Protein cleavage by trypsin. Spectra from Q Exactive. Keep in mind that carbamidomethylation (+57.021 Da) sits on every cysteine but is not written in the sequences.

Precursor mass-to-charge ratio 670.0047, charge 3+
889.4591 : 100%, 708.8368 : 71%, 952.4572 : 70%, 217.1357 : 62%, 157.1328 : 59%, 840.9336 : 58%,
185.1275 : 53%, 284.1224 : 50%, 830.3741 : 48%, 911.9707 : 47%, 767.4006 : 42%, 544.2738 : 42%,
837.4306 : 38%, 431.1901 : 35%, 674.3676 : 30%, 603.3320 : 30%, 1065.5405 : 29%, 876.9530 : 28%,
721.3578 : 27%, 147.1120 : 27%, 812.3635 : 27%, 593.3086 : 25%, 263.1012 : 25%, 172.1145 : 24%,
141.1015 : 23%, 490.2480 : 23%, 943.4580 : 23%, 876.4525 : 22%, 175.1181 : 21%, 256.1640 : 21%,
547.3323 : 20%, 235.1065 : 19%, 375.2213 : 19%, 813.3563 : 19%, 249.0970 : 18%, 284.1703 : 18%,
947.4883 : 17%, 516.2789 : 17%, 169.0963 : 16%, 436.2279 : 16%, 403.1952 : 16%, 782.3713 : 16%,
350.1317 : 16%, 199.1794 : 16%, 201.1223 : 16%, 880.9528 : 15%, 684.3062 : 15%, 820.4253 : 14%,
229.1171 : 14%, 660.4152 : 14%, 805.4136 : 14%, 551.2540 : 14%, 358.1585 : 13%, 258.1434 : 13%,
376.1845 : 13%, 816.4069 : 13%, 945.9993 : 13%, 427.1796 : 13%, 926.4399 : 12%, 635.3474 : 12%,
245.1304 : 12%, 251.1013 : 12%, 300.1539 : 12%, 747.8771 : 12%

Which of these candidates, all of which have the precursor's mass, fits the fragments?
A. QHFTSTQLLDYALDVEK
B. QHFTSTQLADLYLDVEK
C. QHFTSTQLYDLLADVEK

A (QHFTSTQLLDYALDVEK).

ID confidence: confident, 99%
Fragment ions:
147.11  y1
375.22  y3
490.25  y4
603.33  y5
674.37  y6
837.43  y7
952.46  y8
1065.54  y9
747.88  y13^2
830.37  b7
943.46  b8
258.14  y2-H2O
249.10  b2-NH3
684.31  b6-H2O
812.36  b7-H2O
926.44  b8-NH3
300.15  internal ALD
350.13  internal DYA